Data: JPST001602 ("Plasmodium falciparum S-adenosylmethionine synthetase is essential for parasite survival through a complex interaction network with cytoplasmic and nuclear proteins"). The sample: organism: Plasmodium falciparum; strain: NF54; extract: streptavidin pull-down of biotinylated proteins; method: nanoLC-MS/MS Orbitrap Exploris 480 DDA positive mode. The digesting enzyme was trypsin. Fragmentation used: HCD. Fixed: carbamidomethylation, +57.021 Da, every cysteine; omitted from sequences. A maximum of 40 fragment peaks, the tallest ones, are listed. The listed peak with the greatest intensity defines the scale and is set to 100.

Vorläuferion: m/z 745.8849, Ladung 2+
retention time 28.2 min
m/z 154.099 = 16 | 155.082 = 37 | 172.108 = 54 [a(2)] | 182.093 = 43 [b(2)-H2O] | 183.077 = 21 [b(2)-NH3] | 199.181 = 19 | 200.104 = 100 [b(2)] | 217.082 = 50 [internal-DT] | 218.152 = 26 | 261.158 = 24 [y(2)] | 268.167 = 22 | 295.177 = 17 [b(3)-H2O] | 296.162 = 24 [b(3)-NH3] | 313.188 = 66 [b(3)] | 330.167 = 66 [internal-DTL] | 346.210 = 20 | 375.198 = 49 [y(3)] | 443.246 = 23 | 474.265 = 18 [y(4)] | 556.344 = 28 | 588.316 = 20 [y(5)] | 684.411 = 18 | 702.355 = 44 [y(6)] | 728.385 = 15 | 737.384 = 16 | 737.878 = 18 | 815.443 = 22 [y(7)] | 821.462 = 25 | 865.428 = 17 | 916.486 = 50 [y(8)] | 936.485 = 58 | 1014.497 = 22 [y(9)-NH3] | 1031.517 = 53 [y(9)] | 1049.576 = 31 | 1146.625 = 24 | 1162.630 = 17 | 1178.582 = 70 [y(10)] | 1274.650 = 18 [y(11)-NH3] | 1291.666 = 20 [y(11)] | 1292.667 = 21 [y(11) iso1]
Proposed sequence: QAIFDTLNNVNNK
Estimated probability: 99%
Modifications: none
Elemental formula: C64H103N19O22
Precursor error: +1.8 ppm
Matched intensity: 67%
Cleavages seen: 10 of 12
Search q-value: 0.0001